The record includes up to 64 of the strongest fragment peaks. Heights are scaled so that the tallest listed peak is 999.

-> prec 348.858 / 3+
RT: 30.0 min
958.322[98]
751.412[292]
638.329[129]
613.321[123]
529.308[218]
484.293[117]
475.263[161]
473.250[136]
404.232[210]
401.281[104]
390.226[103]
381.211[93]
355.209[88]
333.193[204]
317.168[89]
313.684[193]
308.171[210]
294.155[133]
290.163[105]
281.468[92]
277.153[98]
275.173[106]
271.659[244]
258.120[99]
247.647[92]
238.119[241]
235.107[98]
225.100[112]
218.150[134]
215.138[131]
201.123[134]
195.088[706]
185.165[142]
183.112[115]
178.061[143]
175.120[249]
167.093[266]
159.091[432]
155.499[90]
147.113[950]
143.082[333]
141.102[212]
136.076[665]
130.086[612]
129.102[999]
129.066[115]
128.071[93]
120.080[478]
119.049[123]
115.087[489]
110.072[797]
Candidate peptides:
  VGHLYAAWK, confident, 99%
Modified residues: none; Elemental formula: C51H73N13O11; Theoretical neutral mass: 1043.5553 Da; Measured neutral mass: 1043.552 Da; Stretches of unproven order: G2-H3
Ion assignments: 147.113: y1 | 333.193: y2 | 404.232: y3 | 475.263: y4 | 638.329: y5 | 751.412: y6 | 473.250: y8++ | 294.155: b3 | 130.086: y1-NH3 | 129.102: a2 | 115.087: AA-CO internal | 143.082: AA internal | 167.093: GH-CO internal | 195.088: GH internal | 235.107: YA internal | 277.153: LY internal | 308.171: GHL internal | 110.072: imm. H | 136.076: imm. Y | 159.091: imm. W

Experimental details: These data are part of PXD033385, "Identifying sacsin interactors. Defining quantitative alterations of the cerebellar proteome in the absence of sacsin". Species in the dataset: Homo sapiens and Mus musculus. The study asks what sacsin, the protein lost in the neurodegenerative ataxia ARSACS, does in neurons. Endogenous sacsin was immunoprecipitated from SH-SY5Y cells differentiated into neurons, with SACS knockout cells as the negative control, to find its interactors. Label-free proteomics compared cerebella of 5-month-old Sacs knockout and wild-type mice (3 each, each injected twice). Conditions of this sample: strain: C57BL/6; material: cerebellum; genotype: Sacs knockout; extract: whole tissue lysate (8 M urea); method: Orbitrap Exploris 480. Proteins were cut into peptides with trypsin. The peptide ions were fragmented by HCD.